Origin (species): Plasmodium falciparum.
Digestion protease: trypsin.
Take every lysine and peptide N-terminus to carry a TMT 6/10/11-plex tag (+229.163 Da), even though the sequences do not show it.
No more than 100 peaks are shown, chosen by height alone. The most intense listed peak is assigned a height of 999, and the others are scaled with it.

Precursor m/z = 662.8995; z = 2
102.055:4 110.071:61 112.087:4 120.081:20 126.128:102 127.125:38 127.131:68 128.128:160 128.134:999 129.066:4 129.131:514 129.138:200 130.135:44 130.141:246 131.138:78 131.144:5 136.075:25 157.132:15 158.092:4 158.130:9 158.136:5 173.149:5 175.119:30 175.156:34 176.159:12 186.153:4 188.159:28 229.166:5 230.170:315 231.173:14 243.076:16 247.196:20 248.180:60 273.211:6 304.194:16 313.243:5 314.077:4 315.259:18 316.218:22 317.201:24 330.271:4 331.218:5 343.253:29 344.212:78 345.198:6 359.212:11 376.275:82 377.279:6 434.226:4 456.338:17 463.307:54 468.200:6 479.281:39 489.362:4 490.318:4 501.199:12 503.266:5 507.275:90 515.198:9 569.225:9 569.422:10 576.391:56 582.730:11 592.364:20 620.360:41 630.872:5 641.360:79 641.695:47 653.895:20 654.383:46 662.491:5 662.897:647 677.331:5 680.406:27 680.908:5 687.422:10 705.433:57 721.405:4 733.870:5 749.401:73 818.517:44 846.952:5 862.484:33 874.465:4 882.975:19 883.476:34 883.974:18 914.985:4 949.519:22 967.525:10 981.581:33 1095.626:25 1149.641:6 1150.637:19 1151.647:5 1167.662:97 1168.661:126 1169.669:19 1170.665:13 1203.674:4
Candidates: {"NYIELSK": 0.50, "NYLELSK": 0.50}
I/L variants: identical fragment masses.
Precursor neutral mass: 1323.784 Da
Identified fragments (top candidate): 102.055 [imm E], 126.128 [reporter ion], 127.125 [reporter ion], 127.131 [reporter ion], 128.128 [reporter ion], 128.134 [reporter ion], 129.131 [reporter ion], 129.138 [reporter ion], 130.135 [reporter ion], 130.141 [reporter ion], 131.138 [reporter ion], 131.144 [reporter ion], 136.075 [imm Y], 230.170 [whole tag], 231.173 [whole tag iso1], 316.218 [a1], 344.212 [b1], 376.275 [y1], 377.279 [y1 iso1], 463.307 [y2], 479.281 [a2], 507.275 [b2], 576.391 [y3], 592.364 [a3], 620.360 [b3], 653.895 [precursor-H2O++], 654.383 [precursor-NH3++], 662.897 [precursor++], 687.422 [y4-H2O], 705.433 [y4], 721.405 [a4], 749.401 [b4], 818.517 [y5], 862.484 [b5], 949.519 [b6], 981.581 [y6]